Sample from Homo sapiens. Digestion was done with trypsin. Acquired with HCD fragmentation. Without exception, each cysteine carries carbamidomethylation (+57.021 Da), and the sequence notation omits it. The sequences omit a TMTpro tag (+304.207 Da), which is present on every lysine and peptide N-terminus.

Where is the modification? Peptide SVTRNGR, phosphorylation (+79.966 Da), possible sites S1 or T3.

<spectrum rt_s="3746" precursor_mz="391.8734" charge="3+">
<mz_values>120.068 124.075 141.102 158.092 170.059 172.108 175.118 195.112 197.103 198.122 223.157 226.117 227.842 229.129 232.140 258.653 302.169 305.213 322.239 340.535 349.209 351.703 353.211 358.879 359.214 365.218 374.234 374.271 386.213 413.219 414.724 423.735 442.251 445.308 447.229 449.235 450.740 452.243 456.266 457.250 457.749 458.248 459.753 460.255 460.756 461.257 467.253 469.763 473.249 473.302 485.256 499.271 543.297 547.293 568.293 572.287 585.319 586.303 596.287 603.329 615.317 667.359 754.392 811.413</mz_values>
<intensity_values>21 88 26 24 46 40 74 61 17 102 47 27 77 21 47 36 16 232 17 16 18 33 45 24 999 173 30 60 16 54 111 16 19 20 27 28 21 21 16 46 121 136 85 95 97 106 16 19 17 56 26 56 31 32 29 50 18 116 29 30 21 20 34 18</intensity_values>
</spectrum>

With the modification at S1, the peptide reads S(ph)VTRNGR. A fit to y5++ at 302.169, y6++ at 351.703 and y5 at 603.329 is obtained with S1 and not with T3.

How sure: 99%
Annotated peaks: 175.118 = y1, 232.140 = y2, 603.329 = y5, 302.169 = y5++, 351.703 = y6++, 158.092 = y1-NH3, 485.256 = y4-NH3, 585.319 = y5-H2O, 586.303 = y5-NH3, 473.302 = b2-H3PO4, 359.214 = precursor-H3PO4+++, 305.213 = whole tag